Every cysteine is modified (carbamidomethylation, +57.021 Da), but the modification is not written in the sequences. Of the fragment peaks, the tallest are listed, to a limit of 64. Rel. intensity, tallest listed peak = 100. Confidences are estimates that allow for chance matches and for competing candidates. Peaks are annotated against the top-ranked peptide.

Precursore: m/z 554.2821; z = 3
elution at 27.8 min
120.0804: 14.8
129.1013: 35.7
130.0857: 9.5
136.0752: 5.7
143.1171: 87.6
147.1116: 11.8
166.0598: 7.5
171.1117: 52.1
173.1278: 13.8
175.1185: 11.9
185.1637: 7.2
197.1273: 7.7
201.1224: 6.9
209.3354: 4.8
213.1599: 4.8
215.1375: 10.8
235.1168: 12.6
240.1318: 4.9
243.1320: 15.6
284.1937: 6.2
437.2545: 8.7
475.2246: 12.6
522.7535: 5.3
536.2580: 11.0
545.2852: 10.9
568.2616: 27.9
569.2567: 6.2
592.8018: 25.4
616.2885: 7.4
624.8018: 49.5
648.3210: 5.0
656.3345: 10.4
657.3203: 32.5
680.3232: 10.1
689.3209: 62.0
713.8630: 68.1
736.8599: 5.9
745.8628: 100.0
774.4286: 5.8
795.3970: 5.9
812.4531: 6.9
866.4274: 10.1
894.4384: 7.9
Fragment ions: 175.1185 y1, 475.2246 y7 2+, 568.2616 y9 2+, 624.8018 y10 2+, 689.3209 y11 2+, 745.8628 y12 2+, 795.3970 y13 2+, 171.1117 b2, 284.1937 b3, 536.2580 y9-CH4SO 2+, 592.8018 y10-CH4SO 2+, 616.2885 y10-NH3 2+, 657.3203 y11-CH4SO 2+, 680.3232 y11-H2O 2+, 713.8630 y12-CH4SO 2+, 736.8599 y12-H2O 2+, 143.1171 a2, 185.1637 int(VL-CO), 213.1599 int(VL), 215.1375 int(LE-CO), 243.1320 int(LE)
Match: AVLELGEERENM(ox)VR
How sure: high, 99%
Elemental formula: C68H117N21O25S
Theoretical neutral mass: 1659.8250 Da
Error: -0.3 ppm
Explained intensity: 74%
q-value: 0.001
Protein: ANK_REP_REGION domain-containing protein (CELE_R31.2, Q22015)
Location: 95-108
Organism: Caenorhabditis elegans
Observed mass: 1659.824 Da
Order taken from the database: G6-E7, E8-V13

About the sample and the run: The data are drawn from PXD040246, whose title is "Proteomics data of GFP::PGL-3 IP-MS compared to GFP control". Organism(s): Caenorhabditis elegans. The sample: material: embryos; treatment: heat stress (26 °C); extract: GFP-Trap immunoprecipitation. Cleavage enzyme: trypsin. Spectra were acquired by HCD fragmentation; the instrument was Orbitrap Exploris 480.